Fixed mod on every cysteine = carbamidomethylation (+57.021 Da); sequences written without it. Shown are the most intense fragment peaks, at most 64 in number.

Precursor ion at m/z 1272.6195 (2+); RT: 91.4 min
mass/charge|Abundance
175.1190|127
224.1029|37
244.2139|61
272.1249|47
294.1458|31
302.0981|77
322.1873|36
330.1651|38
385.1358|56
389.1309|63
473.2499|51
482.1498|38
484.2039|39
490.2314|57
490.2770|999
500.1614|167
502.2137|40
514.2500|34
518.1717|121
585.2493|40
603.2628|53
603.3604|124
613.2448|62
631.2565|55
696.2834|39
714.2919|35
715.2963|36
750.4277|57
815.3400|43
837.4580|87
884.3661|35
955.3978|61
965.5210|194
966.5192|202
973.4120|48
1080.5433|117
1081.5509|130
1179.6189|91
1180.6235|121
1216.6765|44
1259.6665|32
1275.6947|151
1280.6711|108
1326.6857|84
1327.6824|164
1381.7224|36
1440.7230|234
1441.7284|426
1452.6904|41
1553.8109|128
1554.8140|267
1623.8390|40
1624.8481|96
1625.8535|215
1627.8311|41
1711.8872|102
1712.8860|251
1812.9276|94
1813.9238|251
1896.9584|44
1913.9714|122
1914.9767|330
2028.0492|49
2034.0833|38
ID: ESADDITTSAINFVDQSFIPAFR (0.99)
Mods: none; Theoretical neutral mass: 2543.2180 Da; Intensity explained: 58%; Backbone bonds with an ion: 17 of 22; Order taken from the database: E1-D5, P20-A21
Labelled peaks: {"175.1190": "y1", "302.0981": "ADD internal", "322.1873": "y2", "330.1651": "DIT internal", "385.1358": "b4-H2O", "389.1309": "SADD internal", "473.2499": "y4-NH3", "490.2314": "FVDQ internal", "490.2770": "y4", "500.1614": "b5-H2O", "518.1717": "b5", "603.2628": "a6", "603.3604": "y5", "613.2448": "b6-H2O", "631.2565": "b6", "714.2919": "b7-H2O", "750.4277": "y6", "815.3400": "b8-H2O", "837.4580": "y7", "965.5210": "y8", "966.5192": "y8 isotope", "973.4120": "b10-H2O", "1080.5433": "y9", "1081.5509": "y9 isotope", "1179.6189": "y10", "1180.6235": "y10 isotope", "1326.6857": "y11", "1440.7230": "y12", "1553.8109": "y13", "1624.8481": "y14", "1711.8872": "y15", "1812.9276": "y16", "1896.9584": "y17-NH3", "1913.9714": "y17"}

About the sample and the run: Sampled organism(s): Entamoeba histolytica HM-1:IMSS. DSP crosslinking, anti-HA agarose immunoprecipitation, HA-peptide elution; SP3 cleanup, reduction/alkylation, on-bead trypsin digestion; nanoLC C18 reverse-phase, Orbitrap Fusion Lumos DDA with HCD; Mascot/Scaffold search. Experimental condition: strain: HM-1:IMSS; material: trophozoites; genotype: empty vector (pEhEx-HA mock); treatment: DSP crosslinking; medium: BIS medium; extract: anti-HA co-immunoprecipitation eluate. Enzyme: trypsin. Instrument: Orbitrap Fusion Lumos.